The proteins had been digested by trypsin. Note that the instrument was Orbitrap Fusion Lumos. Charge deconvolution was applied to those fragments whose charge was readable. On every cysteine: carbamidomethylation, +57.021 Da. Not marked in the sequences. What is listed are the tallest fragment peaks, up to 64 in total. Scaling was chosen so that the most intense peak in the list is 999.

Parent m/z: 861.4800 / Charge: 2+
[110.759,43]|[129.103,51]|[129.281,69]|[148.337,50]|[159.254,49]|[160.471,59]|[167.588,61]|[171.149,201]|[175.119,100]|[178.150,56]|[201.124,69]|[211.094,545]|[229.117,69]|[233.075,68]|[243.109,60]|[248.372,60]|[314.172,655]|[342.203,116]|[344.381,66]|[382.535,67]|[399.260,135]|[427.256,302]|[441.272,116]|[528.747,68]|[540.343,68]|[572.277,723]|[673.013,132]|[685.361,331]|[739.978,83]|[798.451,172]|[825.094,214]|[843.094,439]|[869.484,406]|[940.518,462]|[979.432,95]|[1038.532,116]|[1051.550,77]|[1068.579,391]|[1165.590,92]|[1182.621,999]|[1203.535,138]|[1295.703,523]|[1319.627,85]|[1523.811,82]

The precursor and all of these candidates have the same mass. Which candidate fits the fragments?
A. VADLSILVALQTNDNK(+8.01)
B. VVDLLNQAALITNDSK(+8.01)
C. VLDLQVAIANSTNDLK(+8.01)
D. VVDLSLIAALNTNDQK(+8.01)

Option B. The b and y ion matches total 0 for A, 12 for B, 2 for C and 4 for D.

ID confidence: 99%
Peak annotations:
171.149 a2
201.124 int DL-CO
229.117 int DL
243.109 int NQ
314.172 b3
342.203 int DLL
399.260 a4
427.256 b4
441.272 int VDLL
540.343 b5
572.277 y5
685.361 y6
798.451 y7
869.484 y8
940.518 y9
1051.550 y10-NH3
1068.579 y10
1165.590 y11-NH3
1182.621 y11
1295.703 y12
1523.811 y14